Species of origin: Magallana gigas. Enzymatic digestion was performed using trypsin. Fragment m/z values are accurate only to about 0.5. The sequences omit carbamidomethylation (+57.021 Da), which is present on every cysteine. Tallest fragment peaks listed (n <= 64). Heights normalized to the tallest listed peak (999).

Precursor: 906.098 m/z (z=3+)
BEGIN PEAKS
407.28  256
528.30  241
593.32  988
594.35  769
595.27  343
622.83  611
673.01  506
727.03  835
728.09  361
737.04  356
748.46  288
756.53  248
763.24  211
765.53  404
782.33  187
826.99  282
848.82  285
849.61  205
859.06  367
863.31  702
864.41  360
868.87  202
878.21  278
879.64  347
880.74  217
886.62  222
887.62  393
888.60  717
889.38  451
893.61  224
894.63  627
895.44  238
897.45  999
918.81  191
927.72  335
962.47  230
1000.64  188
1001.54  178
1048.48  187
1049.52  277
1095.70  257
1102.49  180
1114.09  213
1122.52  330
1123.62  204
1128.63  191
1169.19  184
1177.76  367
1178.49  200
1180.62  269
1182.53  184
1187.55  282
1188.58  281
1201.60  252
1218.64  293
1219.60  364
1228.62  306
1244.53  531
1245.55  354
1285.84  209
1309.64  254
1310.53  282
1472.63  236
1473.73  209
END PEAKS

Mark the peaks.
748.46 is y(6) | 863.31 is y(7) | 962.47 is y(8) | 1187.55 is y(10) | 1244.53 is y(11) | 622.83 is y(11)^2 | 859.06 is y(15)^2 | 1180.62 is y(21)^2 | 528.30 is b(5) | 887.62 is b(8) | 1000.64 is b(9) | 673.01 is b(12)^2 | 1472.63 is b(13) | 737.04 is b(13)^2 | 765.53 is b(14)^2 | 878.21 is b(16)^2 | 927.72 is b(17)^2 | 1177.76 is b(21)^2 | 1285.84 is b(23)^2 | 756.53 is b(14)-18^2 | 868.87 is b(16)-18^2 | 864.41 is y(7)+i | 1245.55 is y(11)+i | 1473.73 is b(13)+i

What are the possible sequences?
1) RTVGNPFDLTNEQGPQVDQEQTDK 99%

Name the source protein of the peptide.
aldehyde dehydrogenase (NAD(+)) (CGI_10012671, K1QNT7), residues 348 to 371; it is shared, with other genes numbering 2.